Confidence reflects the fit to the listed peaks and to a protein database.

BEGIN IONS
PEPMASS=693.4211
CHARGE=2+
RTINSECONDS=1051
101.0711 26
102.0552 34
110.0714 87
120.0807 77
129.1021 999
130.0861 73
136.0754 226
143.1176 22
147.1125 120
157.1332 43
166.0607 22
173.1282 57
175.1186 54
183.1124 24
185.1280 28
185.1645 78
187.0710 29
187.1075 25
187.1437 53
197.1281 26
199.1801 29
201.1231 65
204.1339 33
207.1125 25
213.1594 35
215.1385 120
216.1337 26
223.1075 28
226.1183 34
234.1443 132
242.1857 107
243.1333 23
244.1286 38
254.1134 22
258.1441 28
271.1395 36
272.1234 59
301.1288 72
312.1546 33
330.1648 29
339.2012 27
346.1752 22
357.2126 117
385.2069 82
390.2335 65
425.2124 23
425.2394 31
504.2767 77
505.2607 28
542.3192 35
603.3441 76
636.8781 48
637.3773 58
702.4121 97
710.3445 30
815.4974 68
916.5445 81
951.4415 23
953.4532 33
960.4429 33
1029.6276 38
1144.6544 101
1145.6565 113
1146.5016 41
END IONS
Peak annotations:
* 147.1125 = y1+ +K
* 234.1443 = y2+ +S
* 390.2335 = y4+ +GV
* 504.2767 = y5+ +N
* 603.3441 = y6+ +V
* 702.4121 = y7+ +V
* 815.4974 = y8+ +I
* 916.5445 = y9+ +T
* 1029.6276 = y10+ +L
* 1144.6544 = y11+ +D
* 636.8781 = y12++ +K
* 242.1857 = b2+ +IK
* 357.2126 = b3+ +D
* 129.1021 = y1-H2O+
* 130.0861 = y1-NH3+
* 216.1337 = y2-H2O+
* 339.2012 = b3-H2O+
* 226.1183 = int GVS-H2O
* 244.1286 = int GVS
* 271.1395 = int VNG
* 312.1546 = int DLT-H2O
* 330.1648 = int DLT
* 637.3773 = y12++ isotope
* 1145.6565 = y11+ isotope
Proposed sequence: IKDLTIVVNGVSK
Assignment confidence: 0.99
Molecular formula: C62H112N16O19
Share of listed intensity explained: 59%
Cleavages seen: 11 of 12
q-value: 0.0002
Protein's organism: Acetivibrio thermocellus
Observed mass: 1384.828 Da

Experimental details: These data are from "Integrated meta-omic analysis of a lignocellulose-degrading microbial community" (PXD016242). Protein digestion was performed with trypsin. Instrument: Q Exactive (fragmentation by HCD).